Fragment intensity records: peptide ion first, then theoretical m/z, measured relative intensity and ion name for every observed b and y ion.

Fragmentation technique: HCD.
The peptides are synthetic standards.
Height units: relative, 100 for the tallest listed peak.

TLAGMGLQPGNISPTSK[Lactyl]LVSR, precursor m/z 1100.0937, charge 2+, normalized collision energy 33
#1 mz 175.119 intens 8 (y1)
#2 mz 215.139 intens 5 (b2)
#3 mz 262.151 intens 9 (y2)
#4 mz 343.198 intens 4 (b4)
#5 mz 474.303 intens 6 (y4)
#6 mz 531.260 intens 4 (b6)
#7 mz 644.344 intens 3 (b7)
#8 mz 714.396 intens 2 (y13 2+)
#9 mz 761.452 intens 2 (y6)
#10 mz 772.402 intens 3 (b8)
#11 mz 959.552 intens 16 (y8)
#12 mz 1046.584 intens 22 (y9)
#13 mz 1159.668 intens 7 (y10)
#14 mz 1273.711 intens 4 (y11)
#15 mz 1330.733 intens 5 (y12)
#16 mz 1427.785 intens 100 (y13)
#17 mz 1555.844 intens 11 (y14)
#18 mz 1725.949 intens 5 (y16)

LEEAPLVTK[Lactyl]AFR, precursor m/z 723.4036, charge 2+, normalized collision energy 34
#1 mz 175.119 intens 21 (y1)
#2 mz 243.134 intens 46 (b2)
#3 mz 322.187 intens 2 (y2)
#4 mz 372.177 intens 21 (b3)
#5 mz 393.224 intens 6 (y3)
#6 mz 443.214 intens 6 (b4)
#7 mz 502.300 intens 8 (y8 2+)
#8 mz 593.341 intens 6 (y4)
#9 mz 694.388 intens 24 (y5)
#10 mz 793.457 intens 18 (y6)
#11 mz 906.541 intens 10 (y7)
#12 mz 1003.594 intens 100 (y8)
#13 mz 1074.631 intens 17 (y9)
#14 mz 1203.673 intens 20 (y10)
#15 mz 1332.716 intens 3 (y11)

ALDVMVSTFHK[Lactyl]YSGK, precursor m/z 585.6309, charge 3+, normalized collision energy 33
#1 mz 147.113 intens 79 (y1)
#2 mz 185.128 intens 75 (b2)
#3 mz 204.134 intens 21 (y2)
#4 mz 291.166 intens 20 (y3)
#5 mz 300.155 intens 70 (b3)
#6 mz 454.230 intens 16 (y4)
#7 mz 520.264 intens 12 (y8 2+)
#8 mz 563.780 intens 41 (y9 2+)
#9 mz 613.314 intens 21 (y10 2+)
#10 mz 654.346 intens 24 (y5)
#11 mz 678.834 intens 43 (y11 2+)
#12 mz 728.369 intens 13 (y12 2+)
#13 mz 785.882 intens 17 (y13 2+)
#14 mz 791.405 intens 46 (y6)
#15 mz 938.473 intens 31 (y7)
#16 mz 1039.521 intens 23 (y8)
#17 mz 1126.553 intens 100 (y9)
#18 mz 1225.621 intens 35 (y10)
#19 mz 1356.662 intens 19 (y11)

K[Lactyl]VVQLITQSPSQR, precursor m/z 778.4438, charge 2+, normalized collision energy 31
#1 mz 175.119 intens 95 (y1)
#2 mz 300.192 intens 75 (b2)
#3 mz 390.210 intens 8 (y3)
#4 mz 399.260 intens 57 (b3)
#5 mz 487.262 intens 45 (y4)
#6 mz 527.319 intens 16 (b4)
#7 mz 574.294 intens 51 (y5)
#8 mz 627.359 intens 1 (b11 2+)
#9 mz 640.403 intens 14 (b5)
#10 mz 691.388 intens 2 (b12 2+)
#11 mz 702.353 intens 11 (y6)
#12 mz 753.487 intens 1 (b6)
#13 mz 803.401 intens 100 (y7)
#14 mz 854.535 intens 5 (b7)
#15 mz 916.485 intens 100 (y8)
#16 mz 1029.569 intens 45 (y9)
#17 mz 1157.627 intens 27 (y10)
#18 mz 1256.696 intens 46 (y11)
#19 mz 1355.764 intens 1 (y12)

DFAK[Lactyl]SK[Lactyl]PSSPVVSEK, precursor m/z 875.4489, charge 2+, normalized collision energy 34
#1 mz 147.113 intens 6 (y1)
#2 mz 263.103 intens 27 (b2)
#3 mz 276.155 intens 2 (y2)
#4 mz 334.140 intens 12 (b3)
#5 mz 363.187 intens 22 (y3)
#6 mz 462.256 intens 15 (y4)
#7 mz 534.256 intens 8 (b4)
#8 mz 561.324 intens 4 (y5)
#9 mz 565.309 intens 2 (y10 2+)
#10 mz 621.288 intens 4 (b5)
#11 mz 658.377 intens 26 (y6)
#12 mz 745.409 intens 9 (y7)
#13 mz 821.404 intens 4 (b6)
#14 mz 832.441 intens 9 (y8)
#15 mz 929.494 intens 100 (y9)
#16 mz 1129.610 intens 15 (y10)
#17 mz 1216.642 intens 34 (y11)
#18 mz 1416.758 intens 5 (y12)

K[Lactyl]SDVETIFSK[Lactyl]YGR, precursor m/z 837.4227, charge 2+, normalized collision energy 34
#1 mz 175.119 intens 30 (y1)
#2 mz 232.140 intens 16 (y2)
#3 mz 288.155 intens 45 (b2)
#4 mz 395.204 intens 22 (y3)
#5 mz 403.182 intens 97 (b3)
#6 mz 502.251 intens 13 (b4)
#7 mz 540.266 intens 4 (b9 2+)
#8 mz 595.320 intens 16 (y4)
#9 mz 631.293 intens 7 (b5)
#10 mz 682.352 intens 45 (y5)
#11 mz 732.341 intens 3 (b6)
#12 mz 829.420 intens 96 (y6)
#13 mz 942.504 intens 48 (y7)
#14 mz 992.494 intens 2 (b8)
#15 mz 1043.552 intens 88 (y8)
#16 mz 1172.595 intens 100 (y9)
#17 mz 1271.663 intens 31 (y10)
#18 mz 1386.690 intens 48 (y11)
#19 mz 1473.722 intens 36 (y12)

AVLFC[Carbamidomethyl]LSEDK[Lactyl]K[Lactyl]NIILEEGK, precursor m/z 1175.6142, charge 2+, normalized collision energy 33
#1 mz 147.113 intens 29 (y1)
#2 mz 171.113 intens 53 (b2)
#3 mz 204.134 intens 45 (y2)
#4 mz 284.197 intens 74 (b3)
#5 mz 333.177 intens 39 (y3)
#6 mz 431.265 intens 17 (b4)
#7 mz 462.219 intens 48 (y4)
#8 mz 575.304 intens 100 (y5)
#9 mz 591.296 intens 6 (b5)
#10 mz 688.388 intens 68 (y6)
#11 mz 801.472 intens 18 (y7)
#12 mz 915.515 intens 51 (y8)
#13 mz 1115.631 intens 28 (y9)
#14 mz 1315.747 intens 24 (y10)
#15 mz 1430.774 intens 20 (y11)
#16 mz 1549.757 intens 12 (b12)
#17 mz 1559.816 intens 13 (y12)
#18 mz 1646.848 intens 45 (y13)
#19 mz 1759.932 intens 13 (y14)

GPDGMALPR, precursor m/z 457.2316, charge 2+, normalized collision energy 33
#1 mz 155.081 intens 33 (b2)
#2 mz 175.119 intens 67 (y1)
#3 mz 270.108 intens 32 (b3)
#4 mz 272.172 intens 37 (y2)
#5 mz 327.130 intens 7 (b4)
#6 mz 385.256 intens 19 (y3)
#7 mz 428.721 intens 11 (y8 2+)
#8 mz 456.293 intens 75 (y4)
#9 mz 587.333 intens 26 (y5)
#10 mz 644.355 intens 96 (y6)
#11 mz 759.382 intens 100 (y7)

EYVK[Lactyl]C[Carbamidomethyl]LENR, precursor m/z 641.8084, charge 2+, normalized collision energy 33
#1 mz 175.119 intens 42 (y1)
#2 mz 289.162 intens 75 (y2)
#3 mz 293.113 intens 100 (b2)
#4 mz 392.182 intens 8 (b3)
#5 mz 418.204 intens 68 (y3)
#6 mz 531.289 intens 86 (y4)
#7 mz 592.298 intens 4 (b4)

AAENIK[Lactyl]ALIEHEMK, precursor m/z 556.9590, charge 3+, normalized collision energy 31
#1 mz 143.081 intens 100 (b2)
#2 mz 147.113 intens 30 (y1)
#3 mz 272.124 intens 7 (b3)
#4 mz 272.631 intens 1 (y4 2+)
#5 mz 278.153 intens 15 (y2)
#6 mz 337.152 intens 1 (y5 2+)
#7 mz 350.187 intens 2 (b6 2+)
#8 mz 386.167 intens 6 (b4)
#9 mz 393.694 intens 2 (y6 2+)
#10 mz 407.196 intens 10 (y3)
#11 mz 450.236 intens 8 (y7 2+)
#12 mz 485.755 intens 7 (y8 2+)
#13 mz 499.251 intens 13 (b5)
#14 mz 544.255 intens 28 (y4)
#15 mz 585.813 intens 38 (y9 2+)
#16 mz 642.355 intens 9 (y10 2+)
#17 mz 673.297 intens 34 (y5)
#18 mz 699.367 intens 20 (b6)
#19 mz 699.376 intens 20 (y11 2+)
#20 mz 763.898 intens 24 (y12 2+)
#21 mz 770.404 intens 5 (b7)
#22 mz 786.381 intens 25 (y6)
#23 mz 799.416 intens 2 (y13 2+)
#24 mz 899.466 intens 24 (y7)
#25 mz 970.503 intens 38 (y8)
#26 mz 1170.619 intens 22 (y9)
#27 mz 1283.703 intens 1 (y10)

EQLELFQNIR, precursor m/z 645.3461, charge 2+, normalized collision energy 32
#1 mz 175.119 intens 100 (y1)
#2 mz 258.108 intens 47 (b2)
#3 mz 288.203 intens 24 (y2)
#4 mz 395.732 intens 1 (y6 2+)
#5 mz 402.246 intens 22 (y3)
#6 mz 500.235 intens 12 (b4)
#7 mz 530.305 intens 31 (y4)
#8 mz 613.319 intens 11 (b5)
#9 mz 677.373 intens 61 (y5)
#10 mz 790.457 intens 37 (y6)
#11 mz 888.446 intens 1 (b7)
#12 mz 919.500 intens 50 (y7)
#13 mz 1032.584 intens 49 (y8)

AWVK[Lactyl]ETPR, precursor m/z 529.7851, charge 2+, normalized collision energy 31
#1 mz 175.119 intens 21 (y1)
#2 mz 258.124 intens 91 (b2)
#3 mz 272.172 intens 25 (y2)
#4 mz 343.679 intens 1 (b5 2+)
#5 mz 351.693 intens 6 (y5 2+)
#6 mz 357.192 intens 7 (b3)
#7 mz 373.219 intens 24 (y3)
#8 mz 394.203 intens 3 (b6 2+)
#9 mz 401.227 intens 18 (y6 2+)
#10 mz 442.729 intens 1 (b7 2+)
#11 mz 494.267 intens 4 (y7 2+)
#12 mz 502.262 intens 41 (y4)
#13 mz 557.308 intens 2 (b4)
#14 mz 702.378 intens 71 (y5)
#15 mz 801.446 intens 100 (y6)
#16 mz 884.451 intens 1 (b7)

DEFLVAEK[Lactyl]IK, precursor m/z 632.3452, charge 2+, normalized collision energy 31
#1 mz 147.113 intens 22 (y1)
#2 mz 245.077 intens 100 (b2)
#3 mz 260.197 intens 7 (y2)
#4 mz 380.234 intens 1 (y6 2+)
#5 mz 392.145 intens 44 (b3)
#6 mz 460.313 intens 15 (y3)
#7 mz 505.229 intens 8 (b4)
#8 mz 589.356 intens 18 (y4)
#9 mz 604.298 intens 5 (b5)
#10 mz 660.393 intens 68 (y5)
#11 mz 759.461 intens 68 (y6)
#12 mz 804.377 intens 2 (b7)
#13 mz 872.545 intens 26 (y7)
#14 mz 1004.494 intens 2 (b8)
#15 mz 1019.614 intens 12 (y8)

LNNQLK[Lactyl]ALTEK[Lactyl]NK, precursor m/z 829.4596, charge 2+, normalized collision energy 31
#1 mz 147.113 intens 15 (y1)
#2 mz 228.134 intens 45 (b2)
#3 mz 261.156 intens 39 (y2)
#4 mz 342.177 intens 27 (b3)
#5 mz 392.222 intens 5 (b6 2+)
#6 mz 461.272 intens 38 (y3)
#7 mz 470.236 intens 40 (b4)
#8 mz 538.303 intens 9 (y8 2+)
#9 mz 583.320 intens 21 (b5)
#10 mz 590.314 intens 27 (y4)
#11 mz 594.845 intens 1 (y9 2+)
#12 mz 599.327 intens 1 (b10 2+)
#13 mz 691.362 intens 68 (y5)
#14 mz 715.896 intens 3 (y11 2+)
#15 mz 756.407 intens 1 (b12 2+)
#16 mz 783.436 intens 1 (b6)
#17 mz 804.446 intens 39 (y6)
#18 mz 854.473 intens 4 (b7)
#19 mz 875.483 intens 100 (y7)
#20 mz 967.557 intens 1 (b8)
#21 mz 1075.599 intens 84 (y8)
#22 mz 1188.683 intens 46 (y9)
#23 mz 1197.647 intens 1 (b10)
#24 mz 1316.742 intens 9 (y10)
#25 mz 1430.785 intens 10 (y11)